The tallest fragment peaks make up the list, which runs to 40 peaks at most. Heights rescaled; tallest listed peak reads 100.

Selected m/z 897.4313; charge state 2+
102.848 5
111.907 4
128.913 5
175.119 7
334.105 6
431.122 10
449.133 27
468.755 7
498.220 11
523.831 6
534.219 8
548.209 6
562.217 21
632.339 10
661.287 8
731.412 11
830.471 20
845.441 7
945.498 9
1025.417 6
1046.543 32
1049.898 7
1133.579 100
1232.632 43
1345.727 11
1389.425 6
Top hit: N(+0.98)GEM(+15.99)LVSTDVVTGDLAR [95%]
PTMs: deamidation on N1 and oxidation on M4; Chemical formula: C73H124N20O30S; Calculated mass: 1792.8513 Da; Matched intensity: 85%; Bonds covered: 9 of 16; Protein: L,D-TPase catalytic domain-containing protein (CD630_29630, Q184F4); Order taken from the database: N1-M4, T12-A16
Fragment assignments:
| m/z | ion |
|---|---|
| 1133.579 | y_11+ |
| 1232.632 | y_12+ |
| 1046.543 | y_10+ |
| 449.133 | b_4+ |
| 562.217 | b_5+ |
| 830.471 | y_8+ |
| 498.220 | b_5-CH4SO+ |
| 731.412 | y_7+ |
| 1345.727 | y_13+ |
| 632.339 | y_6+ |
| 431.122 | b_4-H2O+ |
| 945.498 | y_9+ |
| 661.287 | b_6+ |
| 534.219 | a_5+ |
| 175.119 | y_1+ |
| 334.105 | GEM(+15.99) internal |

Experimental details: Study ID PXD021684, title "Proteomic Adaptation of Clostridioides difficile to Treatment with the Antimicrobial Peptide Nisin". Species sampled: Clostridioides difficile 630. Conditions of this sample: strain: 630Δerm; genotype: wild type; material: cells; medium: brain heart infusion; treatment: none (control, before nisin); time: 0 min; extract: membrane fraction; method: Q Exactive, top10 DDA. Proteins were subjected to digestion with trypsin. The method of fragmentation was HCD.